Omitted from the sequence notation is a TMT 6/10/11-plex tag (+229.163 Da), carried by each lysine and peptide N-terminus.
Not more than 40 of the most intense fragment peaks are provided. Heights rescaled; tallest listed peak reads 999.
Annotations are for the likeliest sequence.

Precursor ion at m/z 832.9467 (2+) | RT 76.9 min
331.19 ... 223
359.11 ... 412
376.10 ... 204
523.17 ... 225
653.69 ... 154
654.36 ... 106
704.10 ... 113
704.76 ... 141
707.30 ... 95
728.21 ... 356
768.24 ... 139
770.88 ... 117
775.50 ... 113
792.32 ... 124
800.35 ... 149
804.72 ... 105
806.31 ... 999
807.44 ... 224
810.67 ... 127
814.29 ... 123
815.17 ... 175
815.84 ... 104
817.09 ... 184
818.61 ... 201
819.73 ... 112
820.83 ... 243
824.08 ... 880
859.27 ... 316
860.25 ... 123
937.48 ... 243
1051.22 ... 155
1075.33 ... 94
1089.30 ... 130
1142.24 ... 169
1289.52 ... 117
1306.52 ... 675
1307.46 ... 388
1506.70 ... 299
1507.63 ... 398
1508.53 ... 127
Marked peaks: 331.19 [a1]; 359.11 [b1]; 376.10 [y1]; 523.17 [y2]; 653.69 [y9 2+]; 728.21 [b5]; 806.31 [y4]; 807.44 [y4 13C]; 824.08 [prec-H2O 2+]; 859.27 [b6]; 860.25 [b6 13C]; 937.48 [y5]; 1289.52 [b9 or y9-NH3]; 1306.52 [y9]; 1307.46 [y9 13C]
Candidate peptides: {"EPSANMPWFK": "99%"}
Calculated monoisotopic mass: 1663.8798 Da
Precursor error: -0.6 ppm
Matched intensity: 59%
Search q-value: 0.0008
Observed mass: 1663.879 Da
Specificity: one end was not made by the enzyme
Stretches of unproven order: P2-N5, P7-W8

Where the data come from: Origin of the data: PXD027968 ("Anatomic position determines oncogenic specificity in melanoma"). This one is from Homo sapiens. Proteolysis was carried out with trypsin. For these measurements the instrument was Orbitrap Fusion Lumos and fragmentation was done by CID. Fragment tolerance: 0.5 m/z.